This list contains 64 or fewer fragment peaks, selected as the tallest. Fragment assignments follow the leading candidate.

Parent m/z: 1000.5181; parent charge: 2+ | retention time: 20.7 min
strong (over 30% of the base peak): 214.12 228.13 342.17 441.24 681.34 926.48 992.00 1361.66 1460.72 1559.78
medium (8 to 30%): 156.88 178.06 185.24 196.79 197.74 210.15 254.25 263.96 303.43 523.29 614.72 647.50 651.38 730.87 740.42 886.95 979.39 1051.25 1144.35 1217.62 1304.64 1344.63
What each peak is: y(10) (1217.62); y(11) +S (1304.64); y(12) +G (1361.66); y(12)^2+ (681.34); y(13) +V (1460.72); y(13)^2+ (730.87); y(14) +V (1559.78); y(16)^2+ +NV (886.95); b(2) +NL (228.13); b(3) +N (342.17); b(4) +V (441.24); y(12)-NH3 (1344.63); b(5)-NH3 (523.29); precursor-NH3^2+ (992.00); int NV (214.12)
Possible identities:
1. NLNVVVGSEHTHGAQK[Carbamidomethyl]PR (15%)
2. NLNVVVGSEHTH[Carbamidomethyl]GAQKPR (15%)
3. NLNVVVGSEH[Carbamidomethyl]THGAQKPR (10%)
The fragments leave the site open.
Neutral mass: 1999.022 Da

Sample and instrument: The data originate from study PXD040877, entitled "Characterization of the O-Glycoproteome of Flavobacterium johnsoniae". Sample organism: Flavobacterium johnsoniae UW101. Sample details: strain: UW101; material: soluble fraction; extract: SDS-PAGE gel bands, trypsin digest. Proteins were proteolysed with trypsin. Spectra were acquired on Orbitrap Fusion Lumos.